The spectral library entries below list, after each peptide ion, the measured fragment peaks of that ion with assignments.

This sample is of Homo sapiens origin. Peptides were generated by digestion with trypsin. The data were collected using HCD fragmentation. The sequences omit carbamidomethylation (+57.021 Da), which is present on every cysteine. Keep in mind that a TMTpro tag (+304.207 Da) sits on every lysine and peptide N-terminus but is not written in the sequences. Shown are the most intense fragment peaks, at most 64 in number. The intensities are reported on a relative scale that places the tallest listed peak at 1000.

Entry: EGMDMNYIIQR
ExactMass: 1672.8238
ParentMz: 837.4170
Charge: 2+
msms:
- mz: 110.071
  I: 32
- mz: 112.087
  I: 49
  annotation: "imm R-17"
- mz: 116.070
  I: 46
- mz: 120.081
  I: 53
- mz: 136.075
  I: 271
  annotation: "imm Y"
- mz: 158.092
  I: 72
  annotation: "y1-17"
- mz: 159.091
  I: 93
- mz: 175.119
  I: 462
  annotation: "y1"
- mz: 230.171
  I: 107
- mz: 233.179
  I: 66
- mz: 246.091
  I: 42
  annotation: "int. MN"
- mz: 269.124
  I: 53
- mz: 286.150
  I: 108
  annotation: "y2-17"
- mz: 303.178
  I: 64
  annotation: "y2"
- mz: 305.215
  I: 111
  annotation: "intact tag"
- mz: 376.288
  I: 49
- mz: 399.234
  I: 49
  annotation: "y3-17"
- mz: 404.282
  I: 88
- mz: 406.261
  I: 50
  annotation: "a1"
- mz: 409.153
  I: 59
  annotation: "int. MNY"
- mz: 416.260
  I: 71
  annotation: "y3"
- mz: 434.257
  I: 162
  annotation: "b1"
- mz: 451.320
  I: 44
- mz: 491.277
  I: 51
  annotation: "b2"
- mz: 529.345
  I: 62
  annotation: "y4"
- mz: 548.372
  I: 32
- mz: 622.316
  I: 62
  annotation: "b3"
- mz: 692.408
  I: 72
  annotation: "y5"
- mz: 737.345
  I: 284
  annotation: "b4"
- mz: 789.422
  I: 57
  annotation: "y6-17"
- mz: 806.450
  I: 61
  annotation: "y6"
- mz: 828.918
  I: 32
- mz: 868.385
  I: 122
  annotation: "b5"
- mz: 937.489
  I: 710
  annotation: "y7"
- mz: 967.333
  I: 35
- mz: 982.427
  I: 305
  annotation: "b6"
- mz: 1035.490
  I: 36
  annotation: "y8-17"
- mz: 1052.520
  I: 77
  annotation: "y8"
- mz: 1117.489
  I: 44
  annotation: "a7"
- mz: 1123.534
  I: 36
- mz: 1145.490
  I: 178
  annotation: "b7"
- mz: 1183.552
  I: 35
  annotation: "y9"
- mz: 1240.575
  I: 294
  annotation: "y10"
- mz: 1258.572
  I: 69
  annotation: "b8"
- mz: 1269.595
  I: 58
- mz: 1270.601
  I: 112
- mz: 1369.623
  I: 57
- mz: 1424.644
  I: 31
- mz: 1441.653
  I: 61
- mz: 1442.674
  I: 43
- mz: 1444.679
  I: 63
- mz: 1494.689
  I: 58
- mz: 1495.667
  I: 178
- mz: 1499.685
  I: 80
- mz: 1501.680
  I: 94
- mz: 1511.707
  I: 235
- mz: 1512.700
  I: 742
- mz: 1513.698
  I: 1000
- mz: 1516.710
  I: 370
- mz: 1517.713
  I: 382
- mz: 1518.716
  I: 464
- mz: 1540.694
  I: 35
- mz: 1541.687
  I: 41
- mz: 1543.696
  I: 38
Estimated probability: 0.99